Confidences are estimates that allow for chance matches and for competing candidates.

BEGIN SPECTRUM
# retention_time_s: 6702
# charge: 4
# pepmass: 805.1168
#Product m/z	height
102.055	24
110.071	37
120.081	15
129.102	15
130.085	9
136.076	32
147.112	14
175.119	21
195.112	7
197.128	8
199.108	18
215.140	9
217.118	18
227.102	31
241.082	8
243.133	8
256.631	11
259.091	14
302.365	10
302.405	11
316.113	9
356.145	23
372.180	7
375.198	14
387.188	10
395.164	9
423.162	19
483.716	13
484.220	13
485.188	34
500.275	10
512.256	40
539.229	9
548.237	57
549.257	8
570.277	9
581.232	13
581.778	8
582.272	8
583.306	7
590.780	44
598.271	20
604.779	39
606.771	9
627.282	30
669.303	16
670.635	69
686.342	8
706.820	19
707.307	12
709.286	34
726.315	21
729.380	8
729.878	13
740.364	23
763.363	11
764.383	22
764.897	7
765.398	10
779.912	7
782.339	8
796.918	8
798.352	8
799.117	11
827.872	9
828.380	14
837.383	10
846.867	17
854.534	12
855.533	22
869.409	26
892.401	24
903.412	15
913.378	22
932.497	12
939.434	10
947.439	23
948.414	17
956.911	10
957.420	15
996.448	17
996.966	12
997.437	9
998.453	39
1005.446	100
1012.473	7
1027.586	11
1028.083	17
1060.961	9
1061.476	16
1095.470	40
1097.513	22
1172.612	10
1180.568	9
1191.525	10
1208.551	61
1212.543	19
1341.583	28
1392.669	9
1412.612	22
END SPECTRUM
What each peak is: {"102.055": "imm E", "110.071": "imm H", "175.119": "y1", "199.108": "int. PE-CO", "215.140": "int. EI-CO", "227.102": "int. PE", "241.082": "int. EE-H2O", "243.133": "int. EI", "256.631": "y4++", "259.091": "int. EE", "316.113": "int. AED", "356.145": "int. PEE", "372.180": "int. EEI", "375.198": "y3", "387.188": "int. KEE", "395.164": "a4", "423.162": "b4", "483.716": "b9++", "484.220": "b9++ isotope", "485.188": "int. PEEE", "500.275": "int. KEEI", "512.256": "y4", "539.229": "b10-H2O++", "548.237": "b10++", "549.257": "y9++", "581.232": "b6", "598.271": "y10-NH3++", "604.779": "b11++", "606.771": "y10++", "627.282": "y5", "669.303": "b18+++", "670.635": "y17+++", "706.820": "y12++", "709.286": "b7", "740.364": "y6", "763.363": "y13++", "782.339": "b14++", "827.872": "y14++", "828.380": "y14++ isotope", "837.383": "b8", "846.867": "b15++", "869.409": "y7", "892.401": "y15++", "903.412": "b16++", "948.414": "b25+++", "956.911": "y16++", "957.420": "y16++ isotope", "996.448": "y17-H2O++", "996.966": "y17-H2O++ isotope", "998.453": "y8", "1005.446": "y17++", "1060.961": "b19++", "1061.476": "b19++ isotope", "1095.470": "b10", "1097.513": "y9", "1180.568": "a11", "1191.525": "b11-NH3", "1208.551": "b11", "1212.543": "y10", "1341.583": "y11", "1412.612": "y12"}
Best candidate: [Formyl]-EAGHGTQKEEIPEEELAEDVEEIDHAER
Conf.: fair, 75%
Other possibilities: EAGHGT[Formyl]QKEEIPEEELAEDVEEIDHAER (speculative, 15%)
Positional isomers that this scan does not fully resolve.

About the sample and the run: Species listed for the study: Mus musculus and Rattus norvegicus. Experimental condition: material: brain membrane fraction; treatment: none (input membranes); method: Q Exactive HF-X, HCD top25. Enzyme used for proteolysis: trypsin. Peptide fragmentation: HCD.